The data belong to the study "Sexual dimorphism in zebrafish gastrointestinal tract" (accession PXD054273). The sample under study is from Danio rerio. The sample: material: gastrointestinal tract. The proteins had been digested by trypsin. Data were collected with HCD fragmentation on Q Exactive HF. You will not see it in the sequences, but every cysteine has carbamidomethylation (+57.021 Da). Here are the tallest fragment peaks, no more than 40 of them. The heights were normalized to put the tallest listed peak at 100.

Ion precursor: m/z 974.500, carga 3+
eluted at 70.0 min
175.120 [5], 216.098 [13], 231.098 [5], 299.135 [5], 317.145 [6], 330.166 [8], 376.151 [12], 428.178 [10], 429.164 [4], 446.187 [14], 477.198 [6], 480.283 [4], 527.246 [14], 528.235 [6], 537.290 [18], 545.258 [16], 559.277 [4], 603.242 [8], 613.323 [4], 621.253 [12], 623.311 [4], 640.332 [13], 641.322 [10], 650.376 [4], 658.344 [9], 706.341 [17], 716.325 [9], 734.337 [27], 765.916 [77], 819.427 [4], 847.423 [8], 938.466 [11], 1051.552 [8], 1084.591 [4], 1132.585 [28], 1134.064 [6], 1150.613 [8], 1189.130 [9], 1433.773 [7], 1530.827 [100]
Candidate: TNTEVLPYDTSGIPPSVVICQLPQHR (75%)
Measured neutral mass: 2920.478 Da
Marked peaks:
175.120 [5] y1, 216.098 [13] b2, 231.098 [5] int. TE, 299.135 [5] b3-18, 317.145 [6] b3, 330.166 [8] int. TEV, 376.151 [12] int. PYD, 428.178 [10] b4-18, 429.164 [4] b4-17, 446.187 [14] b4, 477.198 [6] int. PYDT, 480.283 [4] int. PPSVV, 527.246 [14] b5-18, 528.235 [6] b5-17, 537.290 [18] y4, 545.258 [16] b5, 559.277 [4] ?, 603.242 [8] ?, 613.323 [4] ?, 621.253 [12] int. PYDTSG, 623.311 [4] ?, 640.332 [13] b6-18, 641.322 [10] b6-17, 650.376 [4] y5, 658.344 [9] b6, 706.341 [17] ?, 716.325 [9] ?, 734.337 [27] ?, 765.916 [77] y13^2, 819.427 [4] ?, 847.423 [8] ?, 938.466 [11] y7, 1051.552 [8] y8, 1084.591 [4] ?, 1132.585 [28] y20^2, 1134.064 [6] ?, 1150.613 [8] y9, 1189.130 [9] y21^2, 1433.773 [7] y12, 1530.827 [100] y13